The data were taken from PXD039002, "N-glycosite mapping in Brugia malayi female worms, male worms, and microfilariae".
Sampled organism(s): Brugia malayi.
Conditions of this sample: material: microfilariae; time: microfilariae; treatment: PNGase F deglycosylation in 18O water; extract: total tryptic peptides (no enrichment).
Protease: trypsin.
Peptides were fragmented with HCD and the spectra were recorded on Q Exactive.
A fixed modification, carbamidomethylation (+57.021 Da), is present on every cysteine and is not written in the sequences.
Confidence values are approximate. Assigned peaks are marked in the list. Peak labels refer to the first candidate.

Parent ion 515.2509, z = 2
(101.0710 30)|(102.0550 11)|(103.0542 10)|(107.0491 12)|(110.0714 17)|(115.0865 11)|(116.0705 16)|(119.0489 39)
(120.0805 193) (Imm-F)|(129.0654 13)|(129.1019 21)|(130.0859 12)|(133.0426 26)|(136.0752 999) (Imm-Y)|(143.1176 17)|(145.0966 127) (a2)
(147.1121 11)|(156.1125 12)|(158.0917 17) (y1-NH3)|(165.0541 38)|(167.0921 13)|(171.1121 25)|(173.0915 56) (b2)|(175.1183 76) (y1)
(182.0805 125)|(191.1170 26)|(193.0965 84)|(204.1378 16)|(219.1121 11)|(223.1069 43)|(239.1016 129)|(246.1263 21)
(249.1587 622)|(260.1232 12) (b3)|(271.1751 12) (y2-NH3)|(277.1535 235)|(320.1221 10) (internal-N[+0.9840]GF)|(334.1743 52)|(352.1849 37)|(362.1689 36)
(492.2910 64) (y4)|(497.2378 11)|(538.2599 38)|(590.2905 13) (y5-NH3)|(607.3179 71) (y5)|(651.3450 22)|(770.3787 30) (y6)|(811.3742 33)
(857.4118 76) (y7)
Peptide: TASYN[+0.9840]GFIR
Probability: 60%
Runners-up: none of these (confidence 40%)